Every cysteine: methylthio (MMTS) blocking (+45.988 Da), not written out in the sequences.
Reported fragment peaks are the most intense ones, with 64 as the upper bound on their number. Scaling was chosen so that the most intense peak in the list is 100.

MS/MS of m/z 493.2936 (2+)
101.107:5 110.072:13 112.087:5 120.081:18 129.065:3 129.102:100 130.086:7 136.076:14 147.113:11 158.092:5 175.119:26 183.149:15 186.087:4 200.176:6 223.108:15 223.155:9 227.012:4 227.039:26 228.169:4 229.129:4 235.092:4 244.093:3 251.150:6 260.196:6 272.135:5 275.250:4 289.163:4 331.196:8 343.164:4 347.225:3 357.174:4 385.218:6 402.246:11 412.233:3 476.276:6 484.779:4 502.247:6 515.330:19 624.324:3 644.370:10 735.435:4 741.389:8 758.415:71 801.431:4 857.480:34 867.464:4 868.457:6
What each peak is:
175.119  y1
289.163  y2
402.246  y3
515.330  y4
644.370  y5
758.415  y6
857.480  y7
228.169  b2
158.092  y1-17
272.135  y2-17
385.218  y3-17
741.389  y6-17
101.107  a1
200.176  a2
484.779  precursor-17^2+
244.093  int. NE
343.164  int. VNE
357.174  int. NEI
112.087  imm. R-17
Potential peptides: {"KVNEILNR": "99%"}
Calculated mass: 984.5716 Da
Explained intensity: 43%
Bonds covered: 7 of 7
Species: Homo sapiens
Observed mass: 984.573 Da

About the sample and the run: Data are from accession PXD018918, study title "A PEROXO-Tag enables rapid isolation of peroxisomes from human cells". Sample species: Homo sapiens. Recorded for this sample: strain: HEK293T; material: whole-cell lysate; extract: none (whole-cell digest); pool: Control-PEROXO and HA-PEROXO cells combined, high pH fractionated. The proteins had been digested by trypsin. MS instrument: Q Exactive HF-X.